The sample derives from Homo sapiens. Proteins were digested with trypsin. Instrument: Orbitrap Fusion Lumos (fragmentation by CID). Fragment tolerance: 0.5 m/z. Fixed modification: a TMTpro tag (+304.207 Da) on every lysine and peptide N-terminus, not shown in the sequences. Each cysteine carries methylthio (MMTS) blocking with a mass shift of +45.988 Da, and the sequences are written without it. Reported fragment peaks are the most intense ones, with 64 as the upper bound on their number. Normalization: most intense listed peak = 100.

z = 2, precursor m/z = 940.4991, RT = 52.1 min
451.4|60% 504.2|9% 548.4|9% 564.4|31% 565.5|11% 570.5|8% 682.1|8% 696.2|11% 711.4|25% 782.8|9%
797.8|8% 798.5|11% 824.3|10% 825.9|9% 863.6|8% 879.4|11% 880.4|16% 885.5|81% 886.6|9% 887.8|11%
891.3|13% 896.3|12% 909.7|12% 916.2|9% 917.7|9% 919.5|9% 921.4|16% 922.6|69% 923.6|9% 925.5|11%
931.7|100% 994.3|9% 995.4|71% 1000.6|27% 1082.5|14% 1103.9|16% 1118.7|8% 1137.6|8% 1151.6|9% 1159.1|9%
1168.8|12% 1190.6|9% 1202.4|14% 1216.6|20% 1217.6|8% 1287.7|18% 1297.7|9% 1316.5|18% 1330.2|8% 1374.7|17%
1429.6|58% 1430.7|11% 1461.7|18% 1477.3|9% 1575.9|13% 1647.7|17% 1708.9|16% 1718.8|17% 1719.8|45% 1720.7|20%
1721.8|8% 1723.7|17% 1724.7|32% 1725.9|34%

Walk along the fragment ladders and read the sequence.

Precursor neutral mass is 1878.984 Da (m/z 940.4991, charge state 2+).

For the y series, read from the C-terminus and start from water plus a proton (19.018):
y1 451.4: +432.4 = K(+304.21)
y2 564.4: +113.0 = L/I
y3 711.4: +147.0 = F
y4 798.5: +87.1 = S
y5 885.5: +87.0 = S
y6 1000.6: +115.1 = D
y8 1216.6: +216.0 = a gap, perhaps D + T, or E + S
y9 1287.7: +71.1 = A
y10 1374.7: +87.0 = S
y11 1461.7: +87.0 = S
Difference between MH+ and the last y ion: 418.3 = N with the terminal +304.21

Take a proton (1.007) as the start and read the b series from the N-terminus:
b 880.4: +879.4 = a gap, not read here
b 995.4: +115.0 = D
b 1082.5: +87.1 = S
b 1316.5: +234.0 = a gap, perhaps A + Y, or F + S, or H + P, or M(+15.99) + S
b 1429.6: +113.1 = L/I
From the final b ion to the whole peptide (MH+ minus water): 432.4 = K(+304.21)

Reading, N- to C-terminus: NSSA<gap 216.0>DSSFLK (unresolved stretches are given as masses). Read L as L or I.

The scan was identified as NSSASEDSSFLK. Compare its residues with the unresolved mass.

The gap of 216.0 is SE, calculated 216.075.
Its calculated mass is 1878.982 Da, and the precursor gives 1878.984.

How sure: confident, 99%
Assignments: 451.4: y1; 564.4: y2; 711.4: y3; 798.5: y4; 885.5: y5; 1000.6: y6; 1216.6: y8; 1287.7: y9; 1374.7: y10; 1461.7: y11; 880.4: b6; 995.4: b7; 1082.5: b8; 1316.5: b10; 1429.6: b11; 931.7: p-H2O(2+); 565.5: y2 iso1; 886.6: y5 iso1; 1217.6: y8 iso1; 1430.7: b11 iso1